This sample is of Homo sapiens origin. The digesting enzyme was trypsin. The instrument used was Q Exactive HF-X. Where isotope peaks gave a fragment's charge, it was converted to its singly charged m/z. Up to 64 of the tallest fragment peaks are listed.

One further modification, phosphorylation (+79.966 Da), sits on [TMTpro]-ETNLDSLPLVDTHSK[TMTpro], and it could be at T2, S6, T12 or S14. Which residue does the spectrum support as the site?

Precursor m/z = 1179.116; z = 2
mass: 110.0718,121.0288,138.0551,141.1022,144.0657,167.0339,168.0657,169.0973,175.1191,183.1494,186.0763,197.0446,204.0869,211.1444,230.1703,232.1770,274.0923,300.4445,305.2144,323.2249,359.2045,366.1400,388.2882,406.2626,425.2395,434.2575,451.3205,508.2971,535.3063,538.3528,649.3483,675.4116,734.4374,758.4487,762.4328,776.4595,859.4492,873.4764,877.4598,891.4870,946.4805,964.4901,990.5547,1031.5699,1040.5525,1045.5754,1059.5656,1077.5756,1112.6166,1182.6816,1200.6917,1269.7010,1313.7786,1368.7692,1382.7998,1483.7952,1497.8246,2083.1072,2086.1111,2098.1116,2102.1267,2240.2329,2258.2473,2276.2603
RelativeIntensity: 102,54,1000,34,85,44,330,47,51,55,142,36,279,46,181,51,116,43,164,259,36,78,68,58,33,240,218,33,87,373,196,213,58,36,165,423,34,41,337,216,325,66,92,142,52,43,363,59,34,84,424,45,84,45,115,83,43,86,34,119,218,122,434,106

Result: site S6, [TMTpro]-ETNLDS[Phospho]LPLVDTHSK[TMTpro]. The assignment to S6 agrees with b3 at 649.3483, b4 at 762.4328 and b5 at 877.4598, while the assignment to T2 does not. The fragment evidence, y4 at 776.4595, y5 at 891.4870 and y8 at 1200.6917, agrees with S6 but not with T12. Compatible with y2 at 538.3528, y4 at 776.4595 and y8 at 1200.6917: S6. Not compatible: S14.

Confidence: 0.99
Peak identities: Imm-H at 110.0718, int LP-CO at 183.1494, int LP at 211.1444, intact tag at 305.2144, a1 at 406.2626, int PLVD at 425.2395, b1 at 434.2575, y1 at 451.3205, b2 at 535.3063, y2 at 538.3528, b3 at 649.3483, y3 at 675.4116, a4 at 734.4374, y4-H2O at 758.4487, b4 at 762.4328, y4 at 776.4595, b5-H2O at 859.4492, y5-H2O at 873.4764, b5 at 877.4598, y5 at 891.4870, b6-H3PO4 at 946.4805, y6 at 990.5547, b7-H3PO4 at 1059.5656, y8-H2O at 1182.6816, y8 at 1200.6917, b9-H3PO4 at 1269.7010, y9 at 1313.7786, b10-H3PO4 at 1368.7692, y10-H3PO4 at 1382.7998, b11-H3PO4 at 1483.7952, y11-H3PO4 at 1497.8246